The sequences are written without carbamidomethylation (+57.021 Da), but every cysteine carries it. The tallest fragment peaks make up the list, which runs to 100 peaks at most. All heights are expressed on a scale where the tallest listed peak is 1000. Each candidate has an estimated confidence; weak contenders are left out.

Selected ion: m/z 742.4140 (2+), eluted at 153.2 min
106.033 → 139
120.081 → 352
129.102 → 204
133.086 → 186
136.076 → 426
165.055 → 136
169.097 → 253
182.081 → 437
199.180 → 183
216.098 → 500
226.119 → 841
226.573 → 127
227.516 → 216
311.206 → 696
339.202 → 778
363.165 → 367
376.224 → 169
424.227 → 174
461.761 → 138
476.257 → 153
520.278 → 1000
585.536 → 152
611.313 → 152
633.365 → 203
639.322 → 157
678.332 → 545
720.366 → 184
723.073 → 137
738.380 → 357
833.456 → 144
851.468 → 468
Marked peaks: 182.081: y1+ +Y | 520.278: y5+ | 633.365: y6+ +I | 216.098: b2+ +SQ | 363.165: b3+ +F | 476.257: b4+ +L | 639.322: b5+ +Y | 738.380: b6+ +V | 851.468: b7+ +L | 720.366: b6-H2O+ | 833.456: b7-H2O+ | 169.097: PA internal | 226.119: PAG internal | 339.202: IPAG internal | 376.224: LYV internal | 424.227: FLY internal | 120.081: imm F | 136.076: imm Y
Suggested sequence: SQFLYVLIPAGIY
Posterior probability: 99%
Elemental formula: C74H110N14O18; Precursor error: +0.8 ppm; Cleavages seen: 8 of 12; From protein: Cytochrome b-c1 complex subunit 8, mitochondrial (QCR8, P08525); Protein positions: 54-66; Organism: Saccharomyces cerevisiae; Observed mass: 1482.813 Da; Stretches of unproven order: S1-Q2, P9-I12

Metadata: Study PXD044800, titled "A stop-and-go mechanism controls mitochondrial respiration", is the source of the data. The sample analysed here came from Saccharomyces cerevisiae. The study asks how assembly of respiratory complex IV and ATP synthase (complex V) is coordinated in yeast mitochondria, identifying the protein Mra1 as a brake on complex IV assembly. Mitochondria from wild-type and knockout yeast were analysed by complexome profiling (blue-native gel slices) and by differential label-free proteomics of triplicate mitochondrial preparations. Sample conditions: material: mitochondria. The protease here was trypsin. Mass spectrometer: Orbitrap Exploris 480.